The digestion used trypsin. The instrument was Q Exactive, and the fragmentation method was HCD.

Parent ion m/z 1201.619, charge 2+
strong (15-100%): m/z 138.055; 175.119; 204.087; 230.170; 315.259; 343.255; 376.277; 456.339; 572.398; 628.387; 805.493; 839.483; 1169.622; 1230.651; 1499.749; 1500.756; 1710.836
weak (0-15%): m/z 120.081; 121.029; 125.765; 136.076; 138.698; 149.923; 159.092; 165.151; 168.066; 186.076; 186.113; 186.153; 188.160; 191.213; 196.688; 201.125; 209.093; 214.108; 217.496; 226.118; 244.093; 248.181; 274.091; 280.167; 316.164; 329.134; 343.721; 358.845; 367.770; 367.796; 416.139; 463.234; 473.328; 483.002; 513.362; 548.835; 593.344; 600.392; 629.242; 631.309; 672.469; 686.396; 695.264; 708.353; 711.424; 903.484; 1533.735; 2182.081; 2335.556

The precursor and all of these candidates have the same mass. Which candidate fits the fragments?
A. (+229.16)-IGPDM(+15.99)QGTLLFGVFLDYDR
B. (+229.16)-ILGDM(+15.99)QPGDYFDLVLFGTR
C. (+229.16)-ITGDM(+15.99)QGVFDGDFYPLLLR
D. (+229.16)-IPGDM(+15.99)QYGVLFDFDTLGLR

Best fit: B

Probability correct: 0.99
Assigned peaks: 230.170: tag ion, 628.387: b4, 343.255: b1, 1500.756: y13 isotope, 805.493: y7, 1499.749: y13, 315.259: a1, 1710.836: b13, 456.339: b2, 1230.651: y10, 839.483: b6-CH4SO, 1169.622: precursor-CH4SO++, 175.119: y1, 711.424: b5-CH4SO, 600.392: a4, 695.264: internal PGDYFD, 1533.735: b12-CH4SO, 593.344: y5, 513.362: b3, 903.484: b6, 136.076: imm(Y), 463.234: y4-NH3, 316.164: y3-NH3, 120.081: imm(F)